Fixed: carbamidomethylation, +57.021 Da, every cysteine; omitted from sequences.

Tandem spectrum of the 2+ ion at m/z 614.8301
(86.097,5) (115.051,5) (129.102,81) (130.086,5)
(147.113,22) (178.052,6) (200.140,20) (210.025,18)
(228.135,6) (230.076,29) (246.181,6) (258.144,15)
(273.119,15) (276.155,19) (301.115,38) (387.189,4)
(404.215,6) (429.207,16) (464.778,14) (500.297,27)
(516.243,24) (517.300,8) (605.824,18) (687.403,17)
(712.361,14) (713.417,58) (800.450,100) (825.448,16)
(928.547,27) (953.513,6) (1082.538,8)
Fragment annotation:
| m/z | ion |
|---|---|
| 800.450 | y7 |
| 129.102 | y1-H2O |
| 713.417 | y6 |
| 301.115 | b4 |
| 230.076 | b3 |
| 928.547 | y8 |
| 500.297 | y9²⁺ |
| 516.243 | b6 |
| 147.113 | y1 |
| 200.140 | internal AK |
| 276.155 | y2 |
| 605.824 | parent-H2O²⁺ |
| 429.207 | b5 |
| 825.448 | b9 |
| 258.144 | y2-H2O |
| 273.119 | a4 |
| 464.778 | y8²⁺ |
| 712.361 | b8 |
| 517.300 | y4 |
| 1082.538 | b11 |
| 953.513 | b10 |
| 404.215 | y3 |
| 130.086 | y1-NH3 |
| 115.051 | b2 |
| 86.097 | L/I immonium |
| 387.189 | y3-NH3 |
Top hit: GGDAKSPVLQEK
ID confidence: 0.99
Runners-up: n/a
Modifications: none
Elemental formula: C52H89N15O19
Calculated mass: 1227.6459 Da
Error: -0.2 ppm
Source protein: Zinc finger protein 316 (ZNF316, A6NFI3)
Protein positions: 107-118
Observed mass: 1227.646 Da
Order not fixed by the main ion series: P7-V8

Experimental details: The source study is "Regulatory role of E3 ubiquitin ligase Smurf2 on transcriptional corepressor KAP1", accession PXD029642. Origin (species): Homo sapiens. Recorded for this sample: strain: HEK293T; material: cells; genotype: FLAG-KAP1 overexpression. Enzymatic digestion was performed using trypsin. Spectra were acquired by HCD fragmentation; the instrument was Q Exactive.